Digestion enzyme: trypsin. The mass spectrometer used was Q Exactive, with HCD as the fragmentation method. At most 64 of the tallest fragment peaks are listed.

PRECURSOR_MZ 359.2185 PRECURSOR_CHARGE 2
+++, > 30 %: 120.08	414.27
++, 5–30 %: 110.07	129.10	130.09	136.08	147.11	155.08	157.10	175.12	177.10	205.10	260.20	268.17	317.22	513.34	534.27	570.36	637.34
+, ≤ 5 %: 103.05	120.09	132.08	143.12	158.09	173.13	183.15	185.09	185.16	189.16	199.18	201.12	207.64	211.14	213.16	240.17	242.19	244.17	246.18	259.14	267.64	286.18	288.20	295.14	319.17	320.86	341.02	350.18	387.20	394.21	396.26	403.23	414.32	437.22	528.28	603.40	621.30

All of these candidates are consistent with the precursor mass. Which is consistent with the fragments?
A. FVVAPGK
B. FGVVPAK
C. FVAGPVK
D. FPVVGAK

Selected: B, FGVVPAK. Counting the matched b and y ions gives 2 for A, 6 for B, 3 for C and 2 for D.

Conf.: highly likely, 90%
Not ruled out: FGVPVAK, less likely, 10%
Identified fragments, assuming the first: {"120.08": "F immonium", "414.27": "y(4)", "570.36": "y(6)", "205.10": "b(2)", "147.11": "y(1)", "129.10": "y(1)-H2O", "268.17": "internal VPA", "130.09": "y(1)-NH3", "177.10": "a(2)", "513.34": "y(5)", "157.10": "internal GV", "396.26": "y(4)-H2O", "207.64": "y(4)++", "201.12": "y(2)-NH3"}